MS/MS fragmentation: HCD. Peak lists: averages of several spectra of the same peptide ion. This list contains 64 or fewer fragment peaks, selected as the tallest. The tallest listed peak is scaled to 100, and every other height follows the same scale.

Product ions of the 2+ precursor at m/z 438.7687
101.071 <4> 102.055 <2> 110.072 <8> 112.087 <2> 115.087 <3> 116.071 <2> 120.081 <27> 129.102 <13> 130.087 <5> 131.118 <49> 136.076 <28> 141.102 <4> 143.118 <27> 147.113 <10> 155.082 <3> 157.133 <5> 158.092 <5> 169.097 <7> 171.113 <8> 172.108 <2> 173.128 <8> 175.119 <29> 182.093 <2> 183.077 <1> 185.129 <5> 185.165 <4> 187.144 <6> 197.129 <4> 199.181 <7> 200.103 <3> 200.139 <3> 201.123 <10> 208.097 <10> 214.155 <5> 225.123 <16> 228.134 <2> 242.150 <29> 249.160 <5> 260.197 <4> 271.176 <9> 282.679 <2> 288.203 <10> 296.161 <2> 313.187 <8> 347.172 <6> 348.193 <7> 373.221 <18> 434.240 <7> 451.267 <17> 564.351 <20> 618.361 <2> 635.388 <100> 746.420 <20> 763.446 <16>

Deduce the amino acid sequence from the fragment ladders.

Precursor m/z 438.7687, charge 2+, neutral mass 875.523 Da.

Reading the y ions from the C-terminus, with water plus a proton (19.018) as the start:
y1 175.119: +156.101 = R
y2 288.203: +113.084 = L/I
y3 451.267: +163.064 = Y
y4 564.351: +113.084 = L/I
y5 635.388: +71.037 = A
y6 763.446: +128.058 = Q
Subtract the last y ion from the whole peptide (MH+): 113.08 = L/I

b series, N-terminal residue first, counted from a proton (1.007):
b2 242.150: +241.143 = a gap, perhaps L/I + Q
b3 313.187: +71.037 = A

Result: LQALYLR, 875.523 Da (calculated). The masses do not tell L from I, so that choice is not read from the ladders.

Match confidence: 0.99
Fragment assignments: imm. Q (101.07); imm. R-17 (112.09); imm. Y (136.08); internal-AL-28 (157.13); y1-17 (158.09); internal-QA-28 (172.11); y1 (175.12); internal-AL (185.13); internal-QA (200.10); a2 (214.16); b2-17 (225.12); b2 (242.15); y2-17 (271.18); y4^2 (282.68); y2 (288.20); b3-17 (296.16); b3 (313.19); internal-ALY (348.19); y3-17 (434.24); y3 (451.27); y4 (564.35); y5-17 (618.36); y5 (635.39); y6-17 (746.42); y6 (763.45)